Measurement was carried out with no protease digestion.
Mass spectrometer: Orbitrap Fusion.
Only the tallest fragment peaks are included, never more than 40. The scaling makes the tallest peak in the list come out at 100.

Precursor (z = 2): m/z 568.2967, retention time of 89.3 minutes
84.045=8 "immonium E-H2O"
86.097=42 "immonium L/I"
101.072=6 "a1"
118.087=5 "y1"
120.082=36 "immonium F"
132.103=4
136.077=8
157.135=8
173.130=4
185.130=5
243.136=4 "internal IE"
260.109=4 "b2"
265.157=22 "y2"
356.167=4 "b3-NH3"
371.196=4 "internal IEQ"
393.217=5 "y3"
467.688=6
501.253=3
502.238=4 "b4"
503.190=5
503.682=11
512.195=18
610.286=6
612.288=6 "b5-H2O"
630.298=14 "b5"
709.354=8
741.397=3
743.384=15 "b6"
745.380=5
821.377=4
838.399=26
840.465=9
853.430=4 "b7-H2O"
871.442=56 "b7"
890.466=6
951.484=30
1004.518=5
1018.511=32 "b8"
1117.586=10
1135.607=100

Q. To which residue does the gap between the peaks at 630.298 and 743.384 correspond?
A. It works out to 113.086, which fits leucine or isoleucine (L/I) (residue mass 113.084).

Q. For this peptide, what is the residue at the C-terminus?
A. It is valine (V).

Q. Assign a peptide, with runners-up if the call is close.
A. QMIEQIQFV - 99%

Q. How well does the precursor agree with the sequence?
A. The calculated m/z is 568.2944, so the error is +4.0 ppm.

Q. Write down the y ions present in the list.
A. y1, y2 and y3.

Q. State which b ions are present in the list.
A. b2, b4, b5, b6, b7 and b8.